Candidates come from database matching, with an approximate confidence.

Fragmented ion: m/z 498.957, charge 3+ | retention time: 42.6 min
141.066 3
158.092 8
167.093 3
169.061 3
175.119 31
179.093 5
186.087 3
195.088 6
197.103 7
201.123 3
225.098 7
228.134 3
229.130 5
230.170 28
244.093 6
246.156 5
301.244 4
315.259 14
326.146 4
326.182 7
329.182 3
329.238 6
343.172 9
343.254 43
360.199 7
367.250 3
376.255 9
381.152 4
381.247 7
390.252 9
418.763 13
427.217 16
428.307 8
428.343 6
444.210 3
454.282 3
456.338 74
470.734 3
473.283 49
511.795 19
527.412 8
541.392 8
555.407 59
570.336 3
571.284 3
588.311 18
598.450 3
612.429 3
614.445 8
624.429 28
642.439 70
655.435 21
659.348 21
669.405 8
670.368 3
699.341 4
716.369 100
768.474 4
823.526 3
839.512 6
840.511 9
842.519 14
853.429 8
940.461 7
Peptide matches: {"(tmt)-ILVSHGADINAR": "99%"}
Mods: a TMT 6/10/11-plex tag on the N-terminus
Formula: C62[13C]4H112N19[15N]O19
Calculated monoisotopic mass: 1493.8517 Da
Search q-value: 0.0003
Order taken from the database: none
Assignments:
  158.092 y1-17
  167.093 internal HG-28
  175.119 y1
  186.087 internal NA
  195.088 internal HG
  197.103 internal SH-28
  225.098 internal SH
  228.134 internal IN
  229.130 y2-17
  230.170 cleaved tag
  244.093 internal GAD
  246.156 y2
  315.259 a1
  343.172 y3-17
  343.254 b1
  360.199 y3
  381.152 internal HGAD
  381.247 b5-18^2
  390.252 b5^2
  418.763 b6^2
  427.217 y8^2
  428.343 a2
  454.282 b7^2
  456.338 b2
  470.734 y9^2
  473.283 y4
  511.795 b8^2
  527.412 a3
  555.407 b3
  571.284 y5-17
  588.311 y5
  614.445 a4
  624.429 b4-18
  642.439 b4
  659.348 y6
  699.341 y7-17
  716.369 y7
  853.429 y8
  940.461 y9
Likely co-fragmented peptide: (tmt)-VVLNPAR, charge 2, m/z 499.32; its peaks: b2 428.307, b3 541.392, y5 570.336, b4 655.435, y6 669.405, b6 823.526

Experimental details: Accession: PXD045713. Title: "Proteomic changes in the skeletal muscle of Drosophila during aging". Species sampled: Drosophila melanogaster. Sample conditions: run type: fraction series; strain: w1118; material: thorax (skeletal muscle), male; mixed conditions: age 1 week and 8 weeks; fraction: 3. Proteolysis: trypsin. The fragmentation method was HCD, and the measurements were made on Orbitrap Fusion.